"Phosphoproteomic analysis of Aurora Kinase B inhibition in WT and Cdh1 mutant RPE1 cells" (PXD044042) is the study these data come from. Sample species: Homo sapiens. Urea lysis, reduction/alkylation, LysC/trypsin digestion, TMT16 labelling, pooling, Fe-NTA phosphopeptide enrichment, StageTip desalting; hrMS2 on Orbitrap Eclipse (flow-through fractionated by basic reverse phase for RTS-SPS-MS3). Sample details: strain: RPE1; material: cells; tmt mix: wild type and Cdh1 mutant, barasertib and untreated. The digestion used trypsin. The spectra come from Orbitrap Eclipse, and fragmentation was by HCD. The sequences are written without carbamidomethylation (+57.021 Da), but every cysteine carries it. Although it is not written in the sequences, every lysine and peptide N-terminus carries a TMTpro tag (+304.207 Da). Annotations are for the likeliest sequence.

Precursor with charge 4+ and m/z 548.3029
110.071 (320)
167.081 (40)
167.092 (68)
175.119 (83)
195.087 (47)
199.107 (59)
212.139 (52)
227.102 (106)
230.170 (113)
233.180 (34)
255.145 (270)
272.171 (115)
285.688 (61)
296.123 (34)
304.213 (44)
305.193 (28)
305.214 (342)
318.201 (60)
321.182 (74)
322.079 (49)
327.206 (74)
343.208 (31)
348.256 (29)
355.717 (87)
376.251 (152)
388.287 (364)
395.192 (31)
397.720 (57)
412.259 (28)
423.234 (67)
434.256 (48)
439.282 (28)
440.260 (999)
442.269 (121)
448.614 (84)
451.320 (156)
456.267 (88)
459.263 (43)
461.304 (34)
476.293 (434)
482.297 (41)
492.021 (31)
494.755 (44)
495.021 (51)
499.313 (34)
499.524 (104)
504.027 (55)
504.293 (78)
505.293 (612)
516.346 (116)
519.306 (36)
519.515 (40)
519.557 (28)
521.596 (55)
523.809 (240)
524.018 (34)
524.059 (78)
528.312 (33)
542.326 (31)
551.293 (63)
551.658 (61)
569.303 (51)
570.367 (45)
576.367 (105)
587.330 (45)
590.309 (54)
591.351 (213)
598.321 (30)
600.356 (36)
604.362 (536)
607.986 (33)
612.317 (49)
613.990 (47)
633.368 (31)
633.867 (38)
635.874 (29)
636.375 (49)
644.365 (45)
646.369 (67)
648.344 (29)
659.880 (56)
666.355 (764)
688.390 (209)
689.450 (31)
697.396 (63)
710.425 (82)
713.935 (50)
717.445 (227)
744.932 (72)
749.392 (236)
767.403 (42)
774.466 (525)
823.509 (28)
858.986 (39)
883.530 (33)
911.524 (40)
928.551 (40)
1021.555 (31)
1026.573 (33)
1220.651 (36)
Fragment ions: 175.119 -> y1, 272.171 -> y2, 343.208 -> y3, 440.260 -> y4, 569.303 -> y5, 666.355 -> y6, 376.251 -> b1, 505.293 -> b2, 604.362 -> b3, 717.445 -> b4, 774.466 -> b5, 911.524 -> b6, 456.267 -> b6++, 448.614 -> b7+++, 255.145 -> y2-NH3, 423.234 -> y4-NH3, 551.293 -> y5-H2O, 648.344 -> y6-H2O, 749.392 -> y7-H3PO4, 591.351 -> y8-H3PO4++, 659.880 -> y9-H3PO4++, 688.390 -> y10-H3PO4++, 744.932 -> y11-H3PO4++, 858.986 -> y13-H3PO4++, 713.935 -> b8-H3PO4++, 348.256 -> a1, 576.367 -> a3, 689.450 -> a4, 883.530 -> a6, 523.809 -> p-H3PO4++++, 167.092 -> internal-GH-CO, 195.087 -> internal-GH, 199.107 -> internal-PE-CO, 227.102 -> internal-PE, 395.192 -> internal-PEPA, 570.367 -> internal-HK, 110.071 -> imm H, 305.214 -> tag ion, 524.059 -> p-H3PO4++++ isotope
ID: AEVLGHKT(ph)PEPAPR (confidence 99%)
Chemical formula: C82[13C]14H159N22[15N]4O29P
Precursor mass error: -1.4 ppm
Matched intensity: 65%
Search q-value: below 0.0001
Protein match: Septin-9 (SEPTIN9, Q9UHD8)
Protein positions: 135-148
Protein's organism: Homo sapiens
Neutral mass: 2189.182 Da
Residues the ladder does not order: none